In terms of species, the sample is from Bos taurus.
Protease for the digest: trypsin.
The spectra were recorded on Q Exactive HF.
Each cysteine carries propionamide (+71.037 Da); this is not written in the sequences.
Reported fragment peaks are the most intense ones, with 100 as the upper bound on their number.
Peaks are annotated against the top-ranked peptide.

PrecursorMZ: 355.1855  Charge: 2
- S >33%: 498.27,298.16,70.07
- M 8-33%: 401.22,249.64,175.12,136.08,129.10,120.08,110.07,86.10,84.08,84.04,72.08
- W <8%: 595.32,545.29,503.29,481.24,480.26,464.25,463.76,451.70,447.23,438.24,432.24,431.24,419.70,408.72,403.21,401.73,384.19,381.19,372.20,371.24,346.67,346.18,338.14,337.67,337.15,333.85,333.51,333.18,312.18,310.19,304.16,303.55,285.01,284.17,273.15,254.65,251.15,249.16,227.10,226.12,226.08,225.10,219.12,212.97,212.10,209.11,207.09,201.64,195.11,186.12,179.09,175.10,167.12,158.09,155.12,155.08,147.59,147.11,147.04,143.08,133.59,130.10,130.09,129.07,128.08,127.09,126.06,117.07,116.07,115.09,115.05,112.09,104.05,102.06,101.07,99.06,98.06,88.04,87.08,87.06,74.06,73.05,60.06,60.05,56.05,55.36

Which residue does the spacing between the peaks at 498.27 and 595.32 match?
The spacing comes out at 97.05. That corresponds to proline (P), residue mass 97.05.

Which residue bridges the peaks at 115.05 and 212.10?
For a gap of 97.05, the match is proline (P), with residue mass 97.05.

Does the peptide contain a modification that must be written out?
None.

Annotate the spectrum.
| m/z | ion |
|---|---|
| 70.07 | immonium P |
| 298.16 | y5^2 |
| 498.27 | y4 |
| 249.64 | y4^2 |
| 401.22 | y3 |
| 175.12 | y1 |
| 84.04 | immonium E-H2O |
| 115.05 | b2 |
| 87.06 | a2 |
| 212.10 | b3 |
| 102.06 | immonium E |
| 155.08 | int GP |
| 595.32 | y5 |
| 127.09 | int GP-CO |
| 112.09 | immonium R-NH3 |
| 195.11 | int PP |
| 346.67 | precursor-NH3^2 |
| 346.18 | precursor-H2O^2 |
| 158.09 | y1-NH3 |
| 481.24 | y4-NH3 |
| 304.16 | y2 |
| 167.12 | int PP-CO |
| 480.26 | y4-H2O |
| 384.19 | y3-NH3 |
| 227.10 | int PE |

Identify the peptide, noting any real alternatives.
#1 GGPPPER (0.98)

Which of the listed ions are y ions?
y1, y2, y3, y4 and y5.

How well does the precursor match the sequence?
The theoretical value, m/z 355.1850, yields a relative error of +1.4 ppm.

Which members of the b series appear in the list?
b2 and b3.